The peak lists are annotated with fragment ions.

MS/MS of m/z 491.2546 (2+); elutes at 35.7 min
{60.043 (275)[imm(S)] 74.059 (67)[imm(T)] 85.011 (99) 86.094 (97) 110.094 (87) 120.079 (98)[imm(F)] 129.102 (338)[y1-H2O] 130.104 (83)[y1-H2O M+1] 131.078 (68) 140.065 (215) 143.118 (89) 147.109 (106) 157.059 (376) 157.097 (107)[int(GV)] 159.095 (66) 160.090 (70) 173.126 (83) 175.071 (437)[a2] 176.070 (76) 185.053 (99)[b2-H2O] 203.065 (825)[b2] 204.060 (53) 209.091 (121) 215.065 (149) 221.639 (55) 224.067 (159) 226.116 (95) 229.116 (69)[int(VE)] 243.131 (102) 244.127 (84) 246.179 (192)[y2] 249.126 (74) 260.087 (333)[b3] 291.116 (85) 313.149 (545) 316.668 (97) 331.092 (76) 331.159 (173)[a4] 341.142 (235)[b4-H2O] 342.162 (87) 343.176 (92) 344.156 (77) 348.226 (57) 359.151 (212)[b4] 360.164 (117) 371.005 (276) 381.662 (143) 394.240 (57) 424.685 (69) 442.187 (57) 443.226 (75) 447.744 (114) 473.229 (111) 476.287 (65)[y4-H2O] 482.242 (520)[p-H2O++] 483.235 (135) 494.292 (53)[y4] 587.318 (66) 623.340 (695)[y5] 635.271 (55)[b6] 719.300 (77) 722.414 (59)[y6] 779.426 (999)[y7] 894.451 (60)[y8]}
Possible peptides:
1. SDGVEFTVK (prob. 90%)
Mods: none | Elemental formula: C43H68N10O16 | Monoisotopic mass: 980.4815 Da | Explained intensity: 56% | Residues whose order the peaks leave open: V8-K9

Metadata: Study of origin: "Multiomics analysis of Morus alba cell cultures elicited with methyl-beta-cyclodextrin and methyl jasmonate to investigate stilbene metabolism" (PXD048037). Organism of origin: Morus alba. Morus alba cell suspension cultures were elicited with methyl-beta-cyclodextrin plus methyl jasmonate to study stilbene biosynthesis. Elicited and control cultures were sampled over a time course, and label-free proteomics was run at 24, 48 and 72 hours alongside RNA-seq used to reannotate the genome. Sample details: material: suspension culture cells; extract: total protein, phenol extraction, tryptic digest. Protease: trypsin. Mass spectrometer 6550 iFunnel Q-TOF LC/MS, fragmentation CID.